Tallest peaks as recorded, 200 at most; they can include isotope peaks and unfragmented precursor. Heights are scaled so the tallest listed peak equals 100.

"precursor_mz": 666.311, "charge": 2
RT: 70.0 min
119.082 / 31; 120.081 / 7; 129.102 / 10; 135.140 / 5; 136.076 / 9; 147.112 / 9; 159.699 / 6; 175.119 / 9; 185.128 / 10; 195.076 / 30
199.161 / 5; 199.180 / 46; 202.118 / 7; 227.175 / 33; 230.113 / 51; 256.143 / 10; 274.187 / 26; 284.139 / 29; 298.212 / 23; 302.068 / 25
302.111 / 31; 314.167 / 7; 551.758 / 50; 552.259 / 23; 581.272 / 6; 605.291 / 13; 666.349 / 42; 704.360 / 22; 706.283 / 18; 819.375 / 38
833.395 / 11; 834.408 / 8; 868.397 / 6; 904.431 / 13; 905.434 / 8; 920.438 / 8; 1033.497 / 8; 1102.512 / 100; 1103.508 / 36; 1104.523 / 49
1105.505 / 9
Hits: {"TQPWLNMGNDR": "90%"}
Chemical formula: C56H86N18O18S; Calculated mass: 1330.6088 Da; Cleavages seen: 3 of 10; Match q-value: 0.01; Observed mass: 1330.607 Da
Annotated peaks: 1102.512: y(9) | 230.113: b(2) | 551.758: y(9)^2+ | 819.375: y(7) | 1103.508: y(9) isotope | 552.259: y(9)^2+ isotope | 175.119: y(1) | 202.118: a(2)
Likely interfering peptide: ILAEAEVSEDVR, charge 2, m/z 665.85; its peaks: 227.175: b(2) | 274.187: y(2) | 298.212: b(3) | 605.291: y(5) | 704.360: y(6) | 833.395: y(7) | 904.431: y(8) | 1104.523: y(10)

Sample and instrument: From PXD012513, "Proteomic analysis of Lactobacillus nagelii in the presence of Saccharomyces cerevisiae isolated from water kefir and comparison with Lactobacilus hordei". Label-free proteomics of water kefir lactic acid bacteria (Lactobacillus nagelii and Lactobacillus hordei) grown alone or in co-culture with Saccharomyces cerevisiae, to predict metabolic exchange between bacteria and yeast. Cultures were grown in water kefir medium for 10 h in triplicate; this dataset holds a single-culture L. hordei run. Digestion: trypsin. The mass spectrometer used was Q Exactive HF, with HCD as the fragmentation method.